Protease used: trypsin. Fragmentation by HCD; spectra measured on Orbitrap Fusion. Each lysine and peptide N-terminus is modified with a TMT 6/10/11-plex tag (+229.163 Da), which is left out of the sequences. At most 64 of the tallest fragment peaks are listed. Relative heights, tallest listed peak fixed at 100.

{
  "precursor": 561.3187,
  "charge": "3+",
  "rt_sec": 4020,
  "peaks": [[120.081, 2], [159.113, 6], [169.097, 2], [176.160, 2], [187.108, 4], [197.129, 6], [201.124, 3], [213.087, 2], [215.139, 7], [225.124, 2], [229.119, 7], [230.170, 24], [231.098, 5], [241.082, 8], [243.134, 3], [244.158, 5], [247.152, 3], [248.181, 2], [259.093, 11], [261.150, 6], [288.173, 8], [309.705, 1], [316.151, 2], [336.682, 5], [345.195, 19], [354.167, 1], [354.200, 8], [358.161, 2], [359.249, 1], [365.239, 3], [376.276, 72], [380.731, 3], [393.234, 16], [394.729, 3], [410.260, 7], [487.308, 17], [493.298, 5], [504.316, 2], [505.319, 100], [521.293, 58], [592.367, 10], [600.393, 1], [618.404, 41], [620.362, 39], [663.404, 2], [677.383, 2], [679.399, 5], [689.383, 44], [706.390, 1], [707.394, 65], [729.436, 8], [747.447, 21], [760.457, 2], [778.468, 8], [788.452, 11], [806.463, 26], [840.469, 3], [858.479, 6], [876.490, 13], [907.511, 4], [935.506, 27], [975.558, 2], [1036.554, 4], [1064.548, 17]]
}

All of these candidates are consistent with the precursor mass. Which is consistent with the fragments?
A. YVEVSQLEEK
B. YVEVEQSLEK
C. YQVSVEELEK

Which one? C, YQVSVEELEK.

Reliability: very high, 99%
Fragment ions:
| m/z | ion |
|---|---|
| 505.319 | y2 |
| 376.276 | y1 |
| 707.394 | b4 |
| 521.293 | b2 |
| 689.383 | b4-H2O |
| 618.404 | y3 |
| 620.362 | b3 |
| 935.506 | b6 |
| 806.463 | b5 |
| 230.170 | whole tag |
| 747.447 | y4 |
| 1064.548 | b7 |
| 487.308 | y2-H2O |
| 393.234 | b1 |
| 876.490 | y5 |
| 259.093 | internal EE |
| 788.452 | b5-H2O |
| 592.367 | a3 |
| 241.082 | internal EE-H2O |
| 778.468 | a5 |
| 729.436 | y4-H2O |
| 229.119 | internal VE |
| 215.139 | internal EL-CO |
| 858.479 | y5-H2O |
| 159.113 | internal VS-CO |
| 244.158 | y2-H2O++ |
| 679.399 | a4 |
| 231.098 | internal EE-CO |
| 493.298 | a2 |
| 187.108 | internal VS |
| 1036.554 | a7 |
| 907.511 | a6 |
| 365.239 | a1 |
| 243.134 | internal EL |
| 201.124 | internal VE-CO |
| 316.151 | internal SVE |
| 975.558 | y6 |
| 169.097 | internal VS-H2O |
| 358.161 | internal VEE |
| 225.124 | internal EL-H2O |
| 600.393 | y3-H2O |
| 359.249 | y1-NH3 |
| 309.705 | y3++ |